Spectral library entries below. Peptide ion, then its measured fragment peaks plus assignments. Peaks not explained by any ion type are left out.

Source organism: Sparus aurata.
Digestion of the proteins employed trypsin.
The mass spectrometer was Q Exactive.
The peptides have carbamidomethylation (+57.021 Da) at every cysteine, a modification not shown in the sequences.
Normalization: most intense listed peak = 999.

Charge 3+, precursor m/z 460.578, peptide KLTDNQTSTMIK
```text
101.071|177 (immonium Q)
104.053|210 (immonium M)
129.102|999 (y1-18)
130.086|304 (y1-17)
147.112|461 (y1)
242.185|85 (b2)
260.196|182 (y2)
391.235|84 (y3)
458.259|106 (b4)
492.284|99 (y4)
555.274|69 (b5-17)
579.314|213 (y5)
680.362|119 (y6)
```
ID confidence: 0.99

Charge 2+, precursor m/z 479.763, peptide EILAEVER
```text
72.081|61 (immonium V)
84.044|49 (immonium E-18)
86.096|999 (immonium L/I)
102.055|55 (a1)
112.087|25 (immonium R-17)
157.133|67 (int LA-28)
158.091|21 (y1-17)
175.118|143 (y1)
185.127|60 (int LA)
201.086|30 (int AE)
215.138|575 (a2)
225.122|48 (b2-18)
243.132|103 (b2)
287.133|26 (y2-17)
304.159|39 (y2)
314.168|26 (int LAE)
338.205|82 (b3-18)
403.227|128 (y3)
514.258|25 (y4-18)
532.269|216 (y4)
603.305|349 (y5)
716.388|287 (y6)
```
ID confidence: 0.99